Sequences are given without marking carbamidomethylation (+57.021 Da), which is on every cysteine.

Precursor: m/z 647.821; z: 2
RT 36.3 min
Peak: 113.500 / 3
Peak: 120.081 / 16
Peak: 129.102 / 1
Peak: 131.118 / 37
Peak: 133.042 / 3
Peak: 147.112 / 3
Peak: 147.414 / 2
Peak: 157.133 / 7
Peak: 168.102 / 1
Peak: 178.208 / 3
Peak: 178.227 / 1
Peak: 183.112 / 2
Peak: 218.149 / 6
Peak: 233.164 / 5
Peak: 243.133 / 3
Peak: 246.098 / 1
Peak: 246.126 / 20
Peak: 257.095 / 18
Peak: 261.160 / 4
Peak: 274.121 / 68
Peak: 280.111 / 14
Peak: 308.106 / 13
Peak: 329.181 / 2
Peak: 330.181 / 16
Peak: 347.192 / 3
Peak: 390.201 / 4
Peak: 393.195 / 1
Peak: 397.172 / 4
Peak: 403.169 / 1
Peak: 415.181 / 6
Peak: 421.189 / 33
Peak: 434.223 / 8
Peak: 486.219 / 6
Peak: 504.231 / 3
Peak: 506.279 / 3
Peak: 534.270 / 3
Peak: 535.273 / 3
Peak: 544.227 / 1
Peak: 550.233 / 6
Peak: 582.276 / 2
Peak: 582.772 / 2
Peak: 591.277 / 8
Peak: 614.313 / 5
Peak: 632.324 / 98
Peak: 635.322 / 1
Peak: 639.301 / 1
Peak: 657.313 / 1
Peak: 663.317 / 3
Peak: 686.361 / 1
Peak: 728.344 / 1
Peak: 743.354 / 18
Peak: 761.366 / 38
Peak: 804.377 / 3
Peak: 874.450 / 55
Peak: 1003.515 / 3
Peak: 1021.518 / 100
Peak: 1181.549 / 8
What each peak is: 147.112: y1; 218.149: y2; 347.192: y3; 434.223: y4; 535.273: y5; 632.324: y6; 761.366: y7; 874.450: y8; 1021.518: y9; 1181.549: y10; 591.277: y10^2+; 274.121: b2; 421.189: b3; 534.270: b4; 663.317: b5; 129.102: y1-H2O; 329.181: y3-H2O; 614.313: y6-H2O; 743.354: y7-H2O; 1003.515: y9-H2O; 582.276: y10-H2O^2+; 246.126: a2; 393.195: a3; 506.279: a4; 635.322: a5; 639.301: precursor-NH3^2+; 233.164: internal FL-CO; 243.133: internal LE; 261.160: internal FL; 280.111: internal CF-CO; 308.106: internal CF; 390.201: internal FLE; 415.181: internal EPTS; 486.219: internal PTSEA; 550.233: internal CFLE; 120.081: imm F; 133.042: imm C(cam); 582.772: y10-H2O^2+ 13C
Possible peptides:
  LCFLEPTSEAK (0.99)
PTMs: only the fixed ones; Elemental formula: C57H91N13O19S; Backbone bonds with an ion: 10 of 10; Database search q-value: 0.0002; Precursor neutral mass: 1293.627 Da

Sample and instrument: Sample conditions: run type: standard; material: synthetic tryptic peptide pool. Mass spectrometer: Orbitrap Fusion ETD. Fragmentation method: HCD. The peptides are synthetic standards.